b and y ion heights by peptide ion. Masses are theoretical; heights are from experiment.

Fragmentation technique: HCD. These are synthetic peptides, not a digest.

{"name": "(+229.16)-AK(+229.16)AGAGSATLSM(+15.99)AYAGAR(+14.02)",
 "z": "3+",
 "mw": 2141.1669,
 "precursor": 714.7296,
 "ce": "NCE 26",
 "ms2": {"189.135": [17, "y1"],"260.172": [3, "y2"],"301.207": [4, "b1"],"317.193": [10, "y3"],"329.736": [4, "b2^2"],"365.255": [10, "b3^2"],"388.230": [15, "y4"],"393.766": [6, "b4^2"],"428.703": [9, "y8^2"],"429.284": [28, "b5^2"],"457.795": [14, "b6^2"],"485.245": [4, "y9^2"],"501.311": [28, "b7^2"],"535.769": [5, "y10^2"],"536.829": [58, "b8^2"],"551.294": [18, "y5"],"587.353": [77, "b9^2"],"622.331": [22, "y6"],"643.895": [100, "b10^2"],"687.411": [85, "b11^2"],"760.929": [24, "b12^2"],"769.366": [14, "y7"],"796.448": [22, "b13^2"],"856.398": [35, "y8"],"877.979": [10, "b14^2"],"913.498": [7, "b15^2"],"942.008": [5, "b16^2"],"969.482": [11, "y9"],"977.527": [11, "b17^2"],"1070.530": [10, "y10"],"1141.567": [4, "y11"],"1285.620": [6, "y13"]}}

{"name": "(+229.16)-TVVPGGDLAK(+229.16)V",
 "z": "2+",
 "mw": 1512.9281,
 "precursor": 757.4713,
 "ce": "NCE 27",
 "ms2": {"331.218": [14, "b1"],"430.286": [31, "b2"],"475.344": [6, "y2"],"493.298": [4, "y8^2"],"529.355": [100, "b3"],"542.832": [1, "y9^2"],"546.381": [3, "y3"],"659.465": [18, "y4"],"683.429": [2, "b5"],"698.932": [22, "b10^2"],"740.450": [1, "b6"],"774.492": [1, "y5"],"855.477": [13, "b7"],"888.535": [3, "y7"],"985.588": [67, "y8"],"1039.599": [2, "b9"],"1084.656": [11, "y9"],"1183.725": [5, "y10"]}}

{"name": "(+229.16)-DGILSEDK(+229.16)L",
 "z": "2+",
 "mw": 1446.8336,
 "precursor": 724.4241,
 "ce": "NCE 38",
 "ms2": {"345.197": [44, "b1"],"402.219": [29, "b2"],"489.360": [100, "y2"],"515.303": [54, "b3"],"604.387": [19, "y3"],"628.387": [40, "b4"],"658.877": [23, "b8^2"],"733.429": [12, "y4"],"820.461": [43, "y5"],"844.461": [17, "b6"],"933.545": [34, "y6"],"959.488": [61, "b7"],"1046.630": [5, "y7"],"1103.651": [29, "y8"]}}